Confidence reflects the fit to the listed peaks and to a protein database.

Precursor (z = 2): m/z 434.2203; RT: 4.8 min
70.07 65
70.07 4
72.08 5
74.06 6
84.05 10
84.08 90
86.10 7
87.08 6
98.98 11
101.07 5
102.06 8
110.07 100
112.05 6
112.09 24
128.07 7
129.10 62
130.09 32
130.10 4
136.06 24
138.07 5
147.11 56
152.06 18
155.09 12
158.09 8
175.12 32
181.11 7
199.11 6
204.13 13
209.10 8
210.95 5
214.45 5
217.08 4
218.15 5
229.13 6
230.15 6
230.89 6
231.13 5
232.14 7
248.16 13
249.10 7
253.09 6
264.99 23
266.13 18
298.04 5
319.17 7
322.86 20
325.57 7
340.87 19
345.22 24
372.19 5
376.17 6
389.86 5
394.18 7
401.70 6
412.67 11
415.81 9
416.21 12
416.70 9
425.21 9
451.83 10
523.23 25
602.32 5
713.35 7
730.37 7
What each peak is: 147.11 (y1 +K) | 248.16 (y2 +T) | 345.22 (y3 +P) | 602.32 (y5 +QE) | 730.37 (y6 +Q) | 266.13 (b2 +HQ) | 394.18 (b3 +Q) | 523.23 (b4 +E) | 129.10 (y1-H2O) | 130.09 (y1-NH3) | 230.15 (y2-H2O) | 231.13 (y2-NH3) | 713.35 (y6-NH3) | 249.10 (b2-NH3) | 376.17 (b3-H2O) | 425.21 (parent-H2O++) | 199.11 (int PT) | 70.07 (imm(P)) | 74.06 (imm(T)) | 84.05 (imm(E-H2O)) | 84.08 (imm(K-NH3)) | 101.07 (imm(Q)) | 102.06 (imm(E)) | 110.07 (imm(H))
First choice: HQQEPTK
Est. probability: 0.99
Mods: none
Chemical formula: C36H58N12O13
Precursor error: +1.6 ppm
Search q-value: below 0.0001
Measured neutral mass: 866.426 Da
Residues the ladder does not order: none

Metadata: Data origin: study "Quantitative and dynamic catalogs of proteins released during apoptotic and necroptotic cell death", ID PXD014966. The material is from Homo sapiens. Recorded for this sample: time: 3 h; method: label-free. Protein cleavage by trypsin. The technique used to fragment the peptides was HCD.